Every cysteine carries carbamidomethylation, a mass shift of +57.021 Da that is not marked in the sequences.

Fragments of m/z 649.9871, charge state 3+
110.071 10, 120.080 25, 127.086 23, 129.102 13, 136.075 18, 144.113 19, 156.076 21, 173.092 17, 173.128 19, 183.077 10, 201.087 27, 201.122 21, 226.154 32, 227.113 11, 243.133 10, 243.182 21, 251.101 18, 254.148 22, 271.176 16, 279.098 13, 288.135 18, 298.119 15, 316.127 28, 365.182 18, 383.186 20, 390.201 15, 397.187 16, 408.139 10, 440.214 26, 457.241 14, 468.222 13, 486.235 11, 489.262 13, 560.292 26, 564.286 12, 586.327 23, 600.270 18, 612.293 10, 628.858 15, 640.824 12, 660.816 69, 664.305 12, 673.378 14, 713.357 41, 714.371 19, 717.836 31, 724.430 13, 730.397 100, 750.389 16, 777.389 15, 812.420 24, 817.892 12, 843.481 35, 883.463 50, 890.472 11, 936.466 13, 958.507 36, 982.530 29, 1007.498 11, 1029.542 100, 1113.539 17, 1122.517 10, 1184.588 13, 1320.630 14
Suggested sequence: EALSINPTDAWSVHTVAH
ID confidence: high
Chemical formula: C86H130N24O28 | Monoisotopic mass: 1946.9486 Da | Error: -4.7 ppm | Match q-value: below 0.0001 | Protein match: Tetratricopeptide repeat protein 38 (TTC38, Q5R3I4) | Precursor neutral mass: 1946.939 Da | Residues the ladder does not order: E1-A2, S4-I5, S12-V13, H14-V16
Fragment annotation: 110.071 [imm H], 156.076 [y1+], 173.092 [a2+], 183.077 [b2-H2O+], 201.087 [b2+], 227.113 [y2+], 383.186 [b4-H2O+], 564.286 [y5+], 612.293 [y11++], 660.816 [y12++], 717.836 [y13++], 750.389 [y7+], 817.892 [y15++], 936.466 [y8+], 1007.498 [y9+], 1122.517 [y10+], 1320.630 [y12+]

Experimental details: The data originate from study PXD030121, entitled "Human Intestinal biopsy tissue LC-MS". The sample under study is from Homo sapiens. Proteins were subjected to digestion with trypsin. The peptide ions were fragmented by HCD; the mass spectrometer was Orbitrap Exploris 480.